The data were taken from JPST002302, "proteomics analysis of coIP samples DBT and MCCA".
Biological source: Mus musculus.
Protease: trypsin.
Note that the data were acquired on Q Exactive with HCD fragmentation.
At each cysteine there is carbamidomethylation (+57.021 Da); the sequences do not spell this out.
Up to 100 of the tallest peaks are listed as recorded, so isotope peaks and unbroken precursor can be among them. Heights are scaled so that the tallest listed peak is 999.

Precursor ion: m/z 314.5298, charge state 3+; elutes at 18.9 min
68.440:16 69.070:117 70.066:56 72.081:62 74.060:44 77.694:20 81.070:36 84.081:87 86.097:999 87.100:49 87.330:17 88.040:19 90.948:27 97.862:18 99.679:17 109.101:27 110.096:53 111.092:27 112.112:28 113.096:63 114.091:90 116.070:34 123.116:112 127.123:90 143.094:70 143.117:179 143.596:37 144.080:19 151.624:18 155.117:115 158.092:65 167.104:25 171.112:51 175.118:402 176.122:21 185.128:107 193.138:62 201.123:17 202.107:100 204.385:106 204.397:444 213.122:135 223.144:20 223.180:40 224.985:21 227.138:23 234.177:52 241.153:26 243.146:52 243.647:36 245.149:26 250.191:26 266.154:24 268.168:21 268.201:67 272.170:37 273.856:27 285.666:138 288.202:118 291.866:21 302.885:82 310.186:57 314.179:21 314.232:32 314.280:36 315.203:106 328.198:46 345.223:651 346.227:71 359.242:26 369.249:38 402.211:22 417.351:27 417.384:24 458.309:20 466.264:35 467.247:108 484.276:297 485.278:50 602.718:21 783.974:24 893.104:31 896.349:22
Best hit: (+26)-KLTDIGIR
Probability: 0.90
Competing matches: none
Modified residues: an acetaldehyde adduct on the N-terminus
Calculated mass: 940.5706 Da
Precursor error: -3.2 ppm
Matched intensity: 56%
Bonds covered: 7 of 7
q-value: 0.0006
Source protein: Long-chain specific acyl-CoA dehydrogenase, mitochondrial (Acadl, A0A0R4J083)
Residues: 43-50
Species: Mus musculus
Observed mass: 940.568 Da
Order not fixed by the main ion series: none
Ions assigned:
175.118,y1
288.202,y2
345.223,y3
458.309,y4
155.117,b1
268.201,b2
369.249,b3
185.128,b3++
484.276,b4
158.092,y1-NH3
328.198,y3-NH3
250.191,b2-H2O
466.264,b4-H2O
467.247,b4-NH3
127.123,a1
143.117,internal IG-CO
171.112,internal IG
74.060,imm. T
84.081,imm. K-NH3
86.097,imm. L/I
88.040,imm. D
87.100,imm. L/I 13C
176.122,y1 13C
346.227,y3 13C
485.278,b4 13C